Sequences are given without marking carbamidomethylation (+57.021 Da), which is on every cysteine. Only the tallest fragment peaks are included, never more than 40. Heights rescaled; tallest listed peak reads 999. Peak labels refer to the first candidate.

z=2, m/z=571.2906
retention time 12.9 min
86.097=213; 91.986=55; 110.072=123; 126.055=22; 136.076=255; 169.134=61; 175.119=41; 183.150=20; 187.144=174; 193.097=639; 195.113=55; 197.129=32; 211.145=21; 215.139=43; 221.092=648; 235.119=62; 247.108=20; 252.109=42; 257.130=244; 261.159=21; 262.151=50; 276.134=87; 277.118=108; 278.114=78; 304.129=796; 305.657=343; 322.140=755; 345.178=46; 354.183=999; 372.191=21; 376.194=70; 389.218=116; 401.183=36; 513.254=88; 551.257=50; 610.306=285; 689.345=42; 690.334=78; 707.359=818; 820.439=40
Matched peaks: 175.119 y1 +R, 262.151 y2 +S, 376.194 y3 +N, 513.254 y4 +H, 610.306 y5 +P, 305.657 y5²⁺, 707.359 y6 +P, 354.183 y6²⁺, 820.439 y7 +L, 221.092 b2 +GY, 322.140 b3 +T, 689.345 y6-H2O, 690.334 y6-NH3, 345.178 y6-H2O²⁺, 304.129 b3-H2O, 193.097 a2, 183.150 int. LP-CO, 187.144 int. TL-CO, 195.113 int. PP, 197.129 int. TL-H2O, 211.145 int. LP, 215.139 int. TL, 235.119 int. PH, 252.109 int. HN, 86.097 imm. L/I, 110.072 imm. H, 136.076 imm. Y
Assignment: GYTLPPHNSR [0.99]
Modified residues: none
Molecular formula: C50H76N16O15
Theoretical neutral mass: 1140.5676 Da
Error: -0.8 ppm
Intensity explained: 88%
Cleavages seen: 8 of 9
Observed mass: 1140.567 Da
Residues whose order the peaks leave open: G1-Y2

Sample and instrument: The study examines how the fish pathogen Vibrio anguillarum adapts its proteome to conditions mimicking vibriosis: growth phase, oxidative stress, iron limitation and exposure to salmon serum (complement). Cell pellets and secretomes were profiled by label-free proteomics. Recorded for this sample: organism: Vibrio anguillarum. Cleavage enzyme: trypsin. Fragment spectra were generated by HCD and measured on Q Exactive.